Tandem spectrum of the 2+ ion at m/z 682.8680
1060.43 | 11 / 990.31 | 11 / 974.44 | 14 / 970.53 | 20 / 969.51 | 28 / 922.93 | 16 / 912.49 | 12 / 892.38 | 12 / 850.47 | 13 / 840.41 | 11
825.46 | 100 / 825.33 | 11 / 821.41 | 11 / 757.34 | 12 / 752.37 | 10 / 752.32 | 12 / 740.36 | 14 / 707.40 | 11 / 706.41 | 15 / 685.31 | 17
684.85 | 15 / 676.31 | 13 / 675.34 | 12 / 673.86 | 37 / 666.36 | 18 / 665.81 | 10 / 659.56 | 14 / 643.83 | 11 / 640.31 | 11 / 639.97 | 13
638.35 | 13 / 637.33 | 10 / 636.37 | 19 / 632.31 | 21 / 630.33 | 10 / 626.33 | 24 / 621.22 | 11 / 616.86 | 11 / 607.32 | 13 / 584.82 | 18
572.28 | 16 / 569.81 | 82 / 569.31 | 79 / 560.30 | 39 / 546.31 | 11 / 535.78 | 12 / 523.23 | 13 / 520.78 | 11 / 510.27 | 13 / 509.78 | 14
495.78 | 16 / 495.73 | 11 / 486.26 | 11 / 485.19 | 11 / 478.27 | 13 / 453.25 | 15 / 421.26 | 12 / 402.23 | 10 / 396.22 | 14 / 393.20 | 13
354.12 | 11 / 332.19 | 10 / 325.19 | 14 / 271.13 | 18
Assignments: 825.46 y7 | 969.51 y9 +GS | 520.78 y10++ +A | 569.31 y11++ +P | 626.33 y12++ +N | 325.19 b3 +INP | 396.22 b4 +A | 453.25 b5 +G | 637.33 b7 +SP | 912.49 b9 +FK | 560.30 y11-H2O++ | 673.86 p-H2O++ | 569.81 y11++ isotope
Candidate: INPAGSPFKPVHT, 0.99
Mods: none
Molecular formula: C63H97N17O17
Mass error: -2.5 ppm
Backbone bonds with an ion: 8 of 12
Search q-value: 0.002
Observed mass: 1363.721 Da
Cleavage: one end was not made by the enzyme
Order not fixed by the main ion series: F8-K9, P10-T13

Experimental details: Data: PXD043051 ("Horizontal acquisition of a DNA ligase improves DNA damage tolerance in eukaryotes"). The sample was prepared from Adineta vaga. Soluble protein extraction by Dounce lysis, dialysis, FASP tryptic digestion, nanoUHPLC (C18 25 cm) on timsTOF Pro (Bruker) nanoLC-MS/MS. The sample: material: whole animal soluble protein extract. The peptides come from proteins digested with trypsin. MS used: timsTOF Pro.